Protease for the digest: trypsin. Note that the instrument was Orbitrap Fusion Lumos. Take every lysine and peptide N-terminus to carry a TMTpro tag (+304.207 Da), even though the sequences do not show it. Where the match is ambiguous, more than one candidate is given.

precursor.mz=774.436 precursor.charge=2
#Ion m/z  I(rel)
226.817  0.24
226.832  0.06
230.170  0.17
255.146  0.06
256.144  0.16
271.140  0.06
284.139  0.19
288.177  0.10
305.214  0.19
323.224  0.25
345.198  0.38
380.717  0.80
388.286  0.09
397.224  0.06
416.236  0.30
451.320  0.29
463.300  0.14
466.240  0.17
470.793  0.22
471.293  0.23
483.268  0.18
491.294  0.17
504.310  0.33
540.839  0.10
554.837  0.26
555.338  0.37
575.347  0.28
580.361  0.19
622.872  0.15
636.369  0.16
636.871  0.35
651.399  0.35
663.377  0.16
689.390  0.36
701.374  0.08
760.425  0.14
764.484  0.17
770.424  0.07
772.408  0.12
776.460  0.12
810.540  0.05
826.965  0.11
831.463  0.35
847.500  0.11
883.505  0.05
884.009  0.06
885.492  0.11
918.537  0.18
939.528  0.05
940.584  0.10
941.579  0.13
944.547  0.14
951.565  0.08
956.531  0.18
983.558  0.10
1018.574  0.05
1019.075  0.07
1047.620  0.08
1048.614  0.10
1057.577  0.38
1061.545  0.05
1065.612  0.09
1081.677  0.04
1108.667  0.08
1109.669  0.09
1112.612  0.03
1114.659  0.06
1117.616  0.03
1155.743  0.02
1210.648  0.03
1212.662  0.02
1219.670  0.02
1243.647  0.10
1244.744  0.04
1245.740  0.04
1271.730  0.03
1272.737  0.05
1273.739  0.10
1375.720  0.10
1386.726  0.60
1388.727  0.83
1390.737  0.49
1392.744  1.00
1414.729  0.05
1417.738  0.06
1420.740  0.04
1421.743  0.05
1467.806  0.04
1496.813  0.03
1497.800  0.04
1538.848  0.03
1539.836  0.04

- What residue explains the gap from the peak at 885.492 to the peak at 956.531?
  gap=71.039; residue=alanine (A); residue mass=71.037

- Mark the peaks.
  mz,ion
483.268,y5
701.374,y7 +AF
772.408,y8 +A
885.492,y9 +L
956.531,y10 +A
1057.577,y11 +T
491.294,b1 +W
663.377,b3 +TA
776.460,b4 +L
847.500,b5 +A
918.537,b6 +A
1065.612,b7 +F
1219.670,b9 +PG
255.146,y2-NH3
466.240,y5-NH3
463.300,a1
305.214,intact tag

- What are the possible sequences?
  - WTALAAFPGGPR (99%)

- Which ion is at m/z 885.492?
  The identity of the m/z 885.492 peak is y9: the last 9 residues (LAAFPGGPR), charge 1+.

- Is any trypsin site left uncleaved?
  None were missed.

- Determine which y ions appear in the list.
  y5, y7, y8, y9, y10 and y11.

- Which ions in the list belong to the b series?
  b1, b3, b4, b5, b6, b7 and b9.